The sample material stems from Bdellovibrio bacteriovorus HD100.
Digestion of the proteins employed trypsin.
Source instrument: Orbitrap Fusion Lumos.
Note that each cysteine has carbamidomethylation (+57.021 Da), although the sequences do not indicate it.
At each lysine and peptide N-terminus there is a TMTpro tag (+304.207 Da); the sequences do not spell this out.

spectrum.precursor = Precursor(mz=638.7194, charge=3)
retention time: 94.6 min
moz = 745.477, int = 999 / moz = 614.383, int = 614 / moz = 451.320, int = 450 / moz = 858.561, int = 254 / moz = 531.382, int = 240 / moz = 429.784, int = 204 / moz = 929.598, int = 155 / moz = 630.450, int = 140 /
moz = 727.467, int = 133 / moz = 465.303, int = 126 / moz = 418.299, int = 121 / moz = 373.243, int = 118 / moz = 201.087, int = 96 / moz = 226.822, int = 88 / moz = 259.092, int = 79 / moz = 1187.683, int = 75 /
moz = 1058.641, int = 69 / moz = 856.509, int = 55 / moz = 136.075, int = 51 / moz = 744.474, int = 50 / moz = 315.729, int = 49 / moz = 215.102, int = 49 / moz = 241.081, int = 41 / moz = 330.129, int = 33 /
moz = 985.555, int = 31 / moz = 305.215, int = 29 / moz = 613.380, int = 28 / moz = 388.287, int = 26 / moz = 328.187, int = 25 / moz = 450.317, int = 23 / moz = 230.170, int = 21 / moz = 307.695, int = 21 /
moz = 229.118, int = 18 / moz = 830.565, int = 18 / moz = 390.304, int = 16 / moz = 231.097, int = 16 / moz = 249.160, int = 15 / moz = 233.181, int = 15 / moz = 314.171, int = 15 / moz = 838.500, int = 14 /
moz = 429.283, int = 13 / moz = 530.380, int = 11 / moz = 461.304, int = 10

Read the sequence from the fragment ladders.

Neutral precursor mass: 1913.136 Da, from m/z 638.7194 at charge 3+.

y ladder, read from the C-terminal end, beginning with water plus a proton (19.018):
y1 451.320: +432.302 = K(+304.21)
y2 614.383: +163.063 = Y
y3 727.467: +113.084 = L/I
y4 856.509: +129.042 = E
y5 985.555: +129.046 = E
Delta mass, final y ion to intact peptide (MH+): 928.59 = an unassigned stretch

b series, N-terminal residue first, counted from a proton (1.007):
b1 418.299: +417.292 = L/I with the terminal +304.21
b2 531.382: +113.083 = L/I
b3 630.450: +99.068 = V
b4 745.477: +115.027 = D
b5 858.561: +113.084 = L/I
b6 929.598: +71.037 = A
b7 1058.641: +129.043 = E
b8 1187.683: +129.042 = E
The whole peptide (MH+ - H2O) lies 708.45 above the last b ion, matching an unassigned stretch

Sequence matched: LIVDLAEELYK (theoretical mass 1913.137 Da). Note that the steps do not separate L from I.

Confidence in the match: 99%
Peaks accounted for: 136.075: immonium Y; 201.087: internal-AE; 215.102: internal-VD; 229.118: internal-DL; 231.097: internal-EE-CO; 241.081: internal-EE-H2O; 259.092: internal-EE; 305.215: whole tag; 307.695: y2 2+; 314.171: internal-LAE; 328.187: internal-IVD; 330.129: internal-AEE; 390.304: a1; 418.299: b1; 451.320: y1; 531.382: b2; 614.383: y2; 630.450: b3; 727.467: y3; 745.477: b4; 830.565: a5; 838.500: y4-H2O; 856.509: y4; 858.561: b5; 929.598: b6; 985.555: y5; 1058.641: b7; 1187.683: b8